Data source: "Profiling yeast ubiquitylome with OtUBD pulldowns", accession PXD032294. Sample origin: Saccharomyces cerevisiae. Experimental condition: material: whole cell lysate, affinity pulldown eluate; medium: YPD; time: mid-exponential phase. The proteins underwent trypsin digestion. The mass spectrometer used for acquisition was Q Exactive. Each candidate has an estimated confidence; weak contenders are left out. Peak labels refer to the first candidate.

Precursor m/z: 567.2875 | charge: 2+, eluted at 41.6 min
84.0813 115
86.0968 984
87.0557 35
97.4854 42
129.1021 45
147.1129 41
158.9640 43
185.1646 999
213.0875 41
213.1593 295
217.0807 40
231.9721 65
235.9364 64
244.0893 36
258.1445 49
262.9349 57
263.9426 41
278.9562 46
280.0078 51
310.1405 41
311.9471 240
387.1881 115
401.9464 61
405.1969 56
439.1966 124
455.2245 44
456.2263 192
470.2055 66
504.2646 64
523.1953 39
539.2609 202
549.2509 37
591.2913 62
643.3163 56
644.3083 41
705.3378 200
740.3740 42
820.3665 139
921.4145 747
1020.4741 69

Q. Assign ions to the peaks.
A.
147.1129: y1
405.1969: y3
504.2646: y4
591.2913: y5
705.3378: y6
820.3665: y7
921.4145: y8
1020.4741: y9
213.1593: b2
129.1021: y1-H2O
258.1445: y2-H2O
387.1881: y3-H2O
185.1646: a2
217.0807: int. TD
84.0813: K-NH3 immonium
86.0968: L/I immonium
87.0557: N immonium

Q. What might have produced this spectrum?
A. LVTDNSVEEK
Probability correct: 99%
Lower-ranked matches: none close

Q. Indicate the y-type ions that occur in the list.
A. y1, y3, y4, y5, y6, y7, y8 and y9.

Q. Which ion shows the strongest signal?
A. What appears at m/z 185.1646 is a2, namely the first 2 residues (LV), charge 1+, minus CO.